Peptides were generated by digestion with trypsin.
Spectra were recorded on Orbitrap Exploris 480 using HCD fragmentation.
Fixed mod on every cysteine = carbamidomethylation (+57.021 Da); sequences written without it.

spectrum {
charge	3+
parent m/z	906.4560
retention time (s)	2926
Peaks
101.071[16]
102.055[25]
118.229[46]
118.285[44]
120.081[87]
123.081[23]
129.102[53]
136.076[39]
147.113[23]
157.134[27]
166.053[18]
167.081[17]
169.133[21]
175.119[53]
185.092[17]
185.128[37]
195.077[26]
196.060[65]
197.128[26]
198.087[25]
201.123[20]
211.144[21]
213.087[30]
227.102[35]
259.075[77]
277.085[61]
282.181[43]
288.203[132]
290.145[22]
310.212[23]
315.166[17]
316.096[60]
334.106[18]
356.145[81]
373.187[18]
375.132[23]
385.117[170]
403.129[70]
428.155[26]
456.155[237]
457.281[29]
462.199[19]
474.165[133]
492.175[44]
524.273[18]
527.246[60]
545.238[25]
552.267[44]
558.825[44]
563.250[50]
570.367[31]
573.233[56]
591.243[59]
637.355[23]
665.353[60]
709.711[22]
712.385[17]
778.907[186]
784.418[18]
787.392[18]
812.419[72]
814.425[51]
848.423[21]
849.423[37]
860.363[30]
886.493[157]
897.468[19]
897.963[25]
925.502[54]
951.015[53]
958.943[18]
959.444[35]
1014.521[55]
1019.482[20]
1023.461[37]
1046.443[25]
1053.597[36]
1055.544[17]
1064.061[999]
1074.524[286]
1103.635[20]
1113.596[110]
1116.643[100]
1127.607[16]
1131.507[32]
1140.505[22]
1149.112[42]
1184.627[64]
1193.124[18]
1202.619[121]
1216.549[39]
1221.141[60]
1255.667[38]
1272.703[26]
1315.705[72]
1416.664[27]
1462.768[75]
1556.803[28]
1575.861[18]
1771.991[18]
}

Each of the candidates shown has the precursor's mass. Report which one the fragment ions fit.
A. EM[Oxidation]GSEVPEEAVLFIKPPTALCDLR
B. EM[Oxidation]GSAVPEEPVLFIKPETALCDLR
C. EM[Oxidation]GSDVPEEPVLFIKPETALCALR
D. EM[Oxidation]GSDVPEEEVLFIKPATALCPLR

Candidate B, EM[Oxidation]GSAVPEEPVLFIKPETALCDLR. Matched b and y ion counts: 8 for A, 19 for B, 6 for C and 6 for D.

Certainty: 99%
Fragment assignments: 102.06 a1 | 120.08 F immonium | 157.13 int(AL-CO) | 169.13 int(VP-CO) | 175.12 y1 | 185.13 int(AL) | 197.13 int(VP) | 213.09 b2-CH4SO | 227.10 int(PE) | 259.08 b2-H2O | 277.09 b2 | 288.20 y2 | 310.21 int(PVL) | 315.17 int(GSAV) | 316.10 b3-H2O | 334.11 b3 | 356.15 int(PEE) | 403.13 b4-H2O | 457.28 int(PVLF) | 474.17 b5-H2O | 492.18 b5 | 527.25 b6-CH4SO | 552.27 int(PEEPV) | 563.25 a6 | 570.37 int(PVLFI) | 573.23 b6-H2O | 591.24 b6 | 665.35 int(PEEPVL) | 814.43 y22^3+ | 848.42 y7 | 886.49 y15^2+ | 951.02 y16^2+ | 1055.54 y18-NH3^2+ | 1064.06 y18^2+ | 1074.52 y9 | 1113.60 y19^2+ | 1149.11 y20^2+ | 1202.62 y10 | 1221.14 y22^2+ | 1315.71 y11 | 1462.77 y12 | 1575.86 y13 | 1771.99 y15